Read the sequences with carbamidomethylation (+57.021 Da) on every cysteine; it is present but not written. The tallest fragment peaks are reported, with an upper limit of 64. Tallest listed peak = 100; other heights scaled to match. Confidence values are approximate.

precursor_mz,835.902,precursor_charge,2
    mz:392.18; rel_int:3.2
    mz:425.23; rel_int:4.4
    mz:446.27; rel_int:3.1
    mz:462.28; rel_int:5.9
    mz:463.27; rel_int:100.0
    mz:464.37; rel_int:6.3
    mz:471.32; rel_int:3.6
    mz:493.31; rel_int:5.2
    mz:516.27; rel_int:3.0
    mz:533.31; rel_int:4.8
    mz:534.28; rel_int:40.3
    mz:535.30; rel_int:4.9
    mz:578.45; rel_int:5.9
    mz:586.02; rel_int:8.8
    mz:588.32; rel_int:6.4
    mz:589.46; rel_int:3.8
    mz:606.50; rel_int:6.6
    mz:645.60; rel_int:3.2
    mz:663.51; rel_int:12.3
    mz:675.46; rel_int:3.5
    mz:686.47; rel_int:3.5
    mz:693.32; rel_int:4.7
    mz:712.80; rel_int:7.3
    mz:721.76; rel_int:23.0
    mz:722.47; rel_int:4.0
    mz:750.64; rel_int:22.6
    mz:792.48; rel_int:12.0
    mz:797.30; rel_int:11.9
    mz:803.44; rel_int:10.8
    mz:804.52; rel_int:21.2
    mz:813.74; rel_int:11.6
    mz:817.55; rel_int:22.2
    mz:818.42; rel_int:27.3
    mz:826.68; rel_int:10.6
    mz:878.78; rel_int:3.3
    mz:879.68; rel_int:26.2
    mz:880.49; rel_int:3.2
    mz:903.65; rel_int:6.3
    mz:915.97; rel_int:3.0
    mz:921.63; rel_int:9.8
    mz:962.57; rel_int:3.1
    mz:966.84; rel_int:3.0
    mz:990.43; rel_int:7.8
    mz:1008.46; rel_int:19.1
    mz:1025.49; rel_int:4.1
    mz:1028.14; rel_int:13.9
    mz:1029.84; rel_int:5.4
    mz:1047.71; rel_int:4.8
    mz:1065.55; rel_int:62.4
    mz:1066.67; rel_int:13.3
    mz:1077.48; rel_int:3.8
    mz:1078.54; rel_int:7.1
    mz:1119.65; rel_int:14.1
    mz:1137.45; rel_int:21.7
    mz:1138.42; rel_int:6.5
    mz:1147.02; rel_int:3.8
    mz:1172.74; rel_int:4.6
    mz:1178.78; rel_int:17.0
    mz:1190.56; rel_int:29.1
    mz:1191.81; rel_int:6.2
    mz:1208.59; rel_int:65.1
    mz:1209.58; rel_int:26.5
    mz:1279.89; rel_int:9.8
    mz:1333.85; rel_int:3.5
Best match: VEYTLGEESEAPGQR[+6.0201], probability 99%
Modified residues: a heavy SILAC label on R15 | Bonds covered: 7 of 14 | Organism: Homo sapiens | Order taken from the database: V1-Y3, G6-E7, S9-E10, P12-R15
Fragment matches: 392.18 b3; 446.27 y4-NH3; 463.27 y4; 464.37 y4 isotope; 493.31 b4; 516.27 y5-H2O; 533.31 y10^2; 534.28 y5; 535.30 y5 isotope; 578.45 a5; 588.32 b5-H2O; 606.50 b5; 663.51 y6 or b6; 750.64 y7; 792.48 b7; 879.68 y8; 880.49 y8 isotope; 921.63 b8; 1008.46 y9 or b9; 1065.55 y10; 1066.67 y10 isotope; 1119.65 b10-H2O; 1137.45 b10; 1138.42 b10 isotope; 1178.78 y11; 1190.56 b11-H2O; 1208.59 b11; 1209.58 b11 isotope; 1279.89 y12

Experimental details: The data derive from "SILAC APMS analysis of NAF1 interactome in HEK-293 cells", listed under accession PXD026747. The sample originates from Homo sapiens. Recorded for this sample: strain: Flp-In T-REx 293; material: cells; time: 3 h induction. The sample was digested using trypsin. Note that the instrument was LTQ Orbitrap Elite. Fragment masses are of low resolution, good to about 0.5 m/z.